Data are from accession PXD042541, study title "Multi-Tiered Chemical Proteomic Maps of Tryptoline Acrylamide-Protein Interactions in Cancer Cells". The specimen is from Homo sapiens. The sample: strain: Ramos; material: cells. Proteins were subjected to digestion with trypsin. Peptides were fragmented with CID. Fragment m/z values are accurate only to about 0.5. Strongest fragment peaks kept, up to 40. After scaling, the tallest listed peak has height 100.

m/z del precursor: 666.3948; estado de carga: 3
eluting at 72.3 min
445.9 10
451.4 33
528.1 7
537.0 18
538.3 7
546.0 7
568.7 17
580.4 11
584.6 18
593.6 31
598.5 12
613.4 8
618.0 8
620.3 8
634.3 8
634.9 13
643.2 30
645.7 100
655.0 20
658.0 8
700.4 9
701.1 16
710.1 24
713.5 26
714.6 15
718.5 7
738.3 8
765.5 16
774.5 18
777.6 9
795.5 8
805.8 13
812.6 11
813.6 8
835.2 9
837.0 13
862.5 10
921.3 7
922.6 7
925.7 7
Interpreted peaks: 451.4 -> y1, 528.1 -> b7-18(2+), 537.0 -> b7(2+), 568.7 -> y7(2+), 580.4 -> y2-18, 584.6 -> b8-18(2+), 593.6 -> b8(2+), 598.5 -> y2, 643.2 -> b9(2+), 700.4 -> b10(2+), 713.5 -> y3, 714.6 -> y3 13C, 795.5 -> y4-17, 812.6 -> y4, 862.5 -> b5
Rank 1: EGNK(tmtpro)EPILVDFK(tmtpro)
Assignment confidence: 0.98
Not ruled out: n/a
Modifications: a TMTpro tag on K4 and a TMTpro tag on K12 | Formula: C79[13C]14H151N17[15N]4O26 | Calculated mass: 1996.1490 Da | Intensity explained: 42% | Organism: Homo sapiens | Stretches of unproven order: E1-E5, P6-I7